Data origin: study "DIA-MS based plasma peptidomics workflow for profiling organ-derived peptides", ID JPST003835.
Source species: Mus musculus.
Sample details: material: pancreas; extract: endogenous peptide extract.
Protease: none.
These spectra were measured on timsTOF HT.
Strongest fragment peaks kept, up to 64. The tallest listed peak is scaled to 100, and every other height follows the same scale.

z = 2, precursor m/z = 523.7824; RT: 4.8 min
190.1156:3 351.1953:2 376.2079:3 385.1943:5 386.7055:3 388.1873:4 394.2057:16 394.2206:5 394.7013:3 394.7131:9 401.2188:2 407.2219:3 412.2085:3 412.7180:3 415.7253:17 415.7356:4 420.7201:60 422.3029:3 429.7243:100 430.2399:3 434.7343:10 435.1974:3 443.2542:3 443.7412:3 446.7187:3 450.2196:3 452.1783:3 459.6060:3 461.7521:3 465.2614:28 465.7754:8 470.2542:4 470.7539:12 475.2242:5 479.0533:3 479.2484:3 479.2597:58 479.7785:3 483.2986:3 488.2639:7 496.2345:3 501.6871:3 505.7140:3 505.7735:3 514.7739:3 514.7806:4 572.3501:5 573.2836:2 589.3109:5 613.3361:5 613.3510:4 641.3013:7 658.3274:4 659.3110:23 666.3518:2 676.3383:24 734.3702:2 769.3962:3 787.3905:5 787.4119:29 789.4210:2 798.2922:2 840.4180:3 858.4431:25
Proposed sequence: SSGRSPSKAVA - 0.98
Chemical formula: C42H75N15O16
Calculated mass: 1045.5516 Da
Mass error: -1.3 ppm
Explained intensity: 57%
Bonds covered: 5 of 10
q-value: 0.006
Source protein: Protein transport protein Sec61 subunit beta (Sec61b, Q9CQS8)
Location: 13-23
Taxon: Mus musculus
Order not fixed by the main ion series: S1-S5, P6-S7
Peak identities: 394.21 (b8²⁺), 420.72 (b9-H2O²⁺), 429.72 (b9²⁺), 470.25 (b10-H2O²⁺), 475.22 (b5), 479.26 (b10²⁺), 514.78 (p-H2O²⁺), 641.30 (b7-H2O), 659.31 (b7), 769.40 (b8-H2O), 787.41 (b8), 858.44 (b9)